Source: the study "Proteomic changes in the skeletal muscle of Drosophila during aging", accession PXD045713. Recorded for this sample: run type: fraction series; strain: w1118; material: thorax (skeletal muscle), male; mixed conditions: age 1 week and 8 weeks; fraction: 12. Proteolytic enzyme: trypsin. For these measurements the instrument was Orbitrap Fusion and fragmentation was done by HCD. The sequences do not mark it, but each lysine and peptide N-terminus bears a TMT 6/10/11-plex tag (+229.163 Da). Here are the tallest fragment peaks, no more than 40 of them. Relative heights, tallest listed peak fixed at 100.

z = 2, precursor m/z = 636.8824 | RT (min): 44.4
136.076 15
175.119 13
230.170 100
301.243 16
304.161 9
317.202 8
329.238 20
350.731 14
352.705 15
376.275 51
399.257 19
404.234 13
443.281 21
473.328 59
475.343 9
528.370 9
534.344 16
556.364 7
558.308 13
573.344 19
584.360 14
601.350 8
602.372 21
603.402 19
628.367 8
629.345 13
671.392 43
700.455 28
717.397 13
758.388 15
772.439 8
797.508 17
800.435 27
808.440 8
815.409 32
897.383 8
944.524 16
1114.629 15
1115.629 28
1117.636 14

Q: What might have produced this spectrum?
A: VNIDEPK, confident, 99%

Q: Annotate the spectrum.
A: 376.275 (y(1) +K), 473.328 (y(2) +P), 602.372 (y(3) +E), 717.397 (y(4) +D), 944.524 (y(6) +NI), 329.238 (b(1) +V), 443.281 (b(2) +N), 556.364 (b(3) +I), 671.392 (b(4) +D), 800.435 (b(5) +E), 584.360 (y(3)-H2O), 301.243 (a(1)), 528.370 (a(3)), 772.439 (a(5)), 628.367 (p-NH3++), 230.170 (whole tag)